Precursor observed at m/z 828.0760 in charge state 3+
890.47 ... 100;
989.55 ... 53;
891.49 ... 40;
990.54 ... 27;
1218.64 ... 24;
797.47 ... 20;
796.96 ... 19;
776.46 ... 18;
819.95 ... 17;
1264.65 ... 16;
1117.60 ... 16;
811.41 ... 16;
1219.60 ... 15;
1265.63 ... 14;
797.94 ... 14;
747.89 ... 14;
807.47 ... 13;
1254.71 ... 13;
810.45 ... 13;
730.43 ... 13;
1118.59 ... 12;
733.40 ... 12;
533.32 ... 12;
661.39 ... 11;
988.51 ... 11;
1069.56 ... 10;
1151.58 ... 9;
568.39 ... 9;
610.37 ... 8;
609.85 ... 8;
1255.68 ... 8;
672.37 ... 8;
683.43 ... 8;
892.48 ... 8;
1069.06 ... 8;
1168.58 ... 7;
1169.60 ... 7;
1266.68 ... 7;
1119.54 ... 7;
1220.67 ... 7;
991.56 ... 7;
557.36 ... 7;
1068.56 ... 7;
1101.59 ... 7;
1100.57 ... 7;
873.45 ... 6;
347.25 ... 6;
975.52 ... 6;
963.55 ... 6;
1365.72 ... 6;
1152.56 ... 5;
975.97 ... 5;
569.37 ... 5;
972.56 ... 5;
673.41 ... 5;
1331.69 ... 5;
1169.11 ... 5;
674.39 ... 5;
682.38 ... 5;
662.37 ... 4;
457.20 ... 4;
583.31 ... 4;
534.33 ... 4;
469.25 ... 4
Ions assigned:
347.25 y3
533.32 y5
534.33 y5 iso1
557.36 b5
609.85 y11(2+)
661.39 y6
662.37 y6 iso1
672.37 b6
683.43 b12(2+)
776.46 y7
796.96 b14(2+)
873.45 y8-NH3
890.47 y8
891.49 y8 iso1
963.55 y17(2+)
972.56 y9-NH3
975.52 b17(2+)
988.51 b9
989.55 y9
990.54 y9 iso1
1100.57 y10-NH3
1117.60 y10
1118.59 y10 iso1
1151.58 b10
1152.56 b10 iso1
1168.58 b21(2+)
1218.64 y11
1219.60 y11 iso1
1264.65 b11
1265.63 b11 iso1
1331.69 y12
1365.72 b12
Best match: VTKVEN(deam)GQMYITQVNDQGETVK
Match confidence: fairly confident, 90%
Alternatives: VTKVENGQ(deam)MYITQVNDQGETVK - doubtful, 5%
The peaks do not settle the modification site.
Modifications: deamidation on N6
Chemical formula: C105H172N28O39S
Theoretical neutral mass: 2481.2057 Da
Precursor error: +0.2 ppm
Bond coverage: 13 of 21
Protein: Sulfide-quinone reductase (BAE27_14210, A0A1E7YUC4)
Protein positions: 228-249
Protein's organism: Acidithiobacillus caldus
Neutral mass: 2481.206 Da

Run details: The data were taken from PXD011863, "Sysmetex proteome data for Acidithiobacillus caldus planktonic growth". Species of origin: Acidithiobacillus caldus. Part of a biomining project studying planktonic and mineral-attached (biofilm) cells of acidophilic bacteria during chalcopyrite bioleaching, alone or in combinations and inoculation orders. This dataset holds proteomes of planktonic Acidithiobacillus caldus cells. Sample conditions: material: planktonic cells. Digestion enzyme: trypsin. Instrument of acquisition: LTQ Orbitrap Elite. The fragment scans are low resolution (about ±0.5 m/z).